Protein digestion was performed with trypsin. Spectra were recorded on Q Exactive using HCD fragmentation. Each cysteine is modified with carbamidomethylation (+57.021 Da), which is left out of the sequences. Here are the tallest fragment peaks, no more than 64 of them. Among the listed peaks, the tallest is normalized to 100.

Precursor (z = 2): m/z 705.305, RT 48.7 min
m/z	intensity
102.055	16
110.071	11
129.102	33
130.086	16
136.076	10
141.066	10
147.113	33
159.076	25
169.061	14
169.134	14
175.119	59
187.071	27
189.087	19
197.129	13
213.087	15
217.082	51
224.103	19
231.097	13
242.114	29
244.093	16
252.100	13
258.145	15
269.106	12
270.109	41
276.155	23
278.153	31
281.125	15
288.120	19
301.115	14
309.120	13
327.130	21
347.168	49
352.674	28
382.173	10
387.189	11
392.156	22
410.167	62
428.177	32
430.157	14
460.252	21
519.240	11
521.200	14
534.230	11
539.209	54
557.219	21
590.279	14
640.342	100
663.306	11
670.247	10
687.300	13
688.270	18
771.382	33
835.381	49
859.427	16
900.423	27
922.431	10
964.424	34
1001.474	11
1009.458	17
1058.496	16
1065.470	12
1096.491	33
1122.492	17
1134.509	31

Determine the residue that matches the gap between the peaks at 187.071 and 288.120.
Taking the difference yields 101.049, in agreement with threonine (T), residue mass 101.048.

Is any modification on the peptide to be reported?
The answer is yes: oxidation on M9.

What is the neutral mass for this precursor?
1408.595 Da, i.e. (m/z − 1.00728) × 2.

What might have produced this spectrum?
{"EGTGTEMPM(ox)IGDR": "90%", "EGTGTEM(ox)PMIGDR": "5%"}
Too few site-determining ions to place the modification firmly.

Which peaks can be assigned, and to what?
640.342 y6-CH4SO | 175.119 y1 | 347.168 y3 | 835.381 y7 | 270.109 b3-H2O | 964.424 y8 | 771.382 y7-CH4SO | 428.177 b5-H2O | 352.674 y6^2 | 187.071 b2 | 900.423 y8-CH4SO | 159.076 a2 | 460.252 y4 | 557.219 b6-H2O | 327.130 b4-H2O | 288.120 b3 | 1122.492 y10 | 1058.496 y10-CH4SO | 102.055 a1 | 169.061 b2-H2O | 1065.470 y9 | 1001.474 y9-CH4SO